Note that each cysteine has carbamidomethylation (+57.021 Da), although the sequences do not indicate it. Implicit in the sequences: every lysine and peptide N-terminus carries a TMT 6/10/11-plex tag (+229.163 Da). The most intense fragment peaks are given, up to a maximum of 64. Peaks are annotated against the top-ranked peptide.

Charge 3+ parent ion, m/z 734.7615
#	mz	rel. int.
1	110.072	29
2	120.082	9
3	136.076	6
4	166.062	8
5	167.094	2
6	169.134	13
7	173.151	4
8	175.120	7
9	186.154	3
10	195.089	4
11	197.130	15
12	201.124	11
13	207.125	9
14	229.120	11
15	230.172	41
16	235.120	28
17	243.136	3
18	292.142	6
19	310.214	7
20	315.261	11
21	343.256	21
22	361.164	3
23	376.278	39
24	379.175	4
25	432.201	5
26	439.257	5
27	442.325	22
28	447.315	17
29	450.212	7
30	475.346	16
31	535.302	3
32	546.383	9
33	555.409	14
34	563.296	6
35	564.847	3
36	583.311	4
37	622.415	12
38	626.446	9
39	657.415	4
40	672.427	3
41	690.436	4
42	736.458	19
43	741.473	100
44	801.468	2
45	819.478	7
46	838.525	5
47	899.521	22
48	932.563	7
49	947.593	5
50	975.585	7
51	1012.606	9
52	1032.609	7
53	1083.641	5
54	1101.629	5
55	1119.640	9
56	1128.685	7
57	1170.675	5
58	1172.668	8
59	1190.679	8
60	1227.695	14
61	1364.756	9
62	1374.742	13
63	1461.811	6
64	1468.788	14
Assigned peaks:
imm(H)	110.072
imm(F)	120.082
imm(Y)	136.076
int HG-CO	167.094
int HG	195.089
int PH-CO	207.125
cleaved tag	230.172
int PH	235.120
int PHG	292.142
a1	315.261
b1	343.256
y1	376.278
int PHGS	379.175
b2	442.325
int PHGSA	450.212
y2	475.346
b3	555.409
int PHGSAL	563.296
y3	622.415
b4	626.446
y4	736.458
b5	741.473
b6	838.525
y5	899.521
a7	947.593
b7	975.585
y6	1012.606
b8	1032.609
y7	1083.641
b9-H2O	1101.629
b9	1119.640
y8	1170.675
b10-H2O	1172.668
b10	1190.679
y9	1227.695
y10	1364.756
y11	1461.811
ID: IVLADPHGSALYNFVK, very strong
Monoisotopic mass: 2201.2614 Da
Error: +0.6 ppm
Bonds covered: 15 of 15
Species: Cupriavidus necator
Measured neutral mass: 2201.263 Da
Residues the ladder does not order: none

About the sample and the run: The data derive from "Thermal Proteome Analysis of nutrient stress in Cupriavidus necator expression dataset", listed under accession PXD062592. Sample from Cupriavidus necator H16. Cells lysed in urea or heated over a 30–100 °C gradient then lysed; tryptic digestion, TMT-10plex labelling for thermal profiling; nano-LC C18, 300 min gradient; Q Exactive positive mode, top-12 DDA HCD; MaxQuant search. The sample: strain: H16; material: cells. The digest was prepared with trypsin. Data were collected on Q Exactive. Processing: isotope clusters collapsed and converted to charge 1; other peaks left as measured.